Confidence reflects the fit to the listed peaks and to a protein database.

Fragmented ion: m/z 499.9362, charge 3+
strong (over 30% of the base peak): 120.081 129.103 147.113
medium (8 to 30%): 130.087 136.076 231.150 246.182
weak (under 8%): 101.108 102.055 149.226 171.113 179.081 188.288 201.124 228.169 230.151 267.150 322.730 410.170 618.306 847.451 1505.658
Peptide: KFFDITKEQDVK
Probability correct: 0.90
Calculated mass: 1496.7875 Da | Error: -0.5 ppm | Matched intensity: 84% | Backbone bonds with an ion: 4 of 11 | Observed mass: 1496.787 Da | Residues the ladder does not order: K1-I5, T6-K7, E8-D10
Fragment annotation:
y1: 147.113
y2: 246.182
y5: 618.306
y7: 847.451
y1-H2O: 129.103
y1-NH3: 130.087
y2-H2O: 228.169
a1: 101.108
internal TK: 230.151
internal FFD: 410.170
imm E: 102.055
imm F: 120.081

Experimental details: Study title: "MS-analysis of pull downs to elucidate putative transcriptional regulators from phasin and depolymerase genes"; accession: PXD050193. The biological material was derived from Cupriavidus necator H16. Recorded for this sample: strain: Re2058/pCB113 (derived from H16); material: promoter pull-down eluate from crude protein extract; medium: mineral salts medium with canola oil and urea; treatment: promoter DNA pull-down. Protein cleavage by trypsin. For these measurements the instrument was Q Exactive HF. These are deconvoluted peaks, so an ion of higher charge, the precursor included, can appear at its 1+ m/z.